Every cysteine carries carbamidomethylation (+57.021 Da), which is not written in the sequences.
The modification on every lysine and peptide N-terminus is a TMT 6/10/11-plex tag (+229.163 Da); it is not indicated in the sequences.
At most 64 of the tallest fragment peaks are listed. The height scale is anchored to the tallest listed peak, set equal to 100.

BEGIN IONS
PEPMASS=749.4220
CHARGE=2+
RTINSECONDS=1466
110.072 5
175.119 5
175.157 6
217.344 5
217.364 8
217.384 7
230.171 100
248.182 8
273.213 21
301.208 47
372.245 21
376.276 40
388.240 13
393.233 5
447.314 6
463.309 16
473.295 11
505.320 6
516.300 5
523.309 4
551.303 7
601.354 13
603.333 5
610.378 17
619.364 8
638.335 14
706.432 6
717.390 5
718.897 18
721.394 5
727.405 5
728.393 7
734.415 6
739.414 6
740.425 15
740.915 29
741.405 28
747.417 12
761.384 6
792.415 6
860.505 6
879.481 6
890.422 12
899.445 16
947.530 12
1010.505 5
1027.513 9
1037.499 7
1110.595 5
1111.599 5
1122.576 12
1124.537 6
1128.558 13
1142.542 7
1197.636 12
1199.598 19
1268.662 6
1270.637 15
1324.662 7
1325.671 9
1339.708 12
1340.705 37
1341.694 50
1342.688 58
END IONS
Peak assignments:
  230.171 whole tag
  273.213 a1
  301.208 b1
  376.276 y1
  388.240 b2
  505.320 y2
  523.309 a3
  551.303 b3
  601.354 y3-H2O
  619.364 y3
  638.335 b4
  740.915 parent-NH3++
  747.417 y4
  860.505 y5
  879.481 b6
  947.530 y6
  1110.595 y7
  1111.599 y7 isotope
  1122.576 b8
  1197.636 y8
ID: ASYSIQNEK
Confidence in the match: 99%
Modified residues: only the fixed ones
Calculated mass: 1496.8241 Da
Precursor error: +3.6 ppm
Cleavages seen: 8 of 8
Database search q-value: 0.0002
From protein: Phospholipid scramblase (Plscr4, A0ABK0M2G4)
Residues: 260-268
Neutral mass: 1496.829 Da
Another precursor seems to contribute: AATQCEFSK [z=2] - b2 372.245, y2 463.309, b3 473.295, y3 610.378, b5 761.384, b6 890.422, y5 899.445, y6 1027.513, b7 1037.499, y7 1128.558, y8 1199.598

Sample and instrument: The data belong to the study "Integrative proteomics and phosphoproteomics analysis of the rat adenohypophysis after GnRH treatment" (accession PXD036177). The specimen is from Rattus norvegicus. Sample conditions: material: adenohypophysis; multiplexed conditions: negative control and GnRH (gonadorelin) treated. Enzymatic digestion was performed using trypsin. Acquisition: HCD on Q Exactive HF.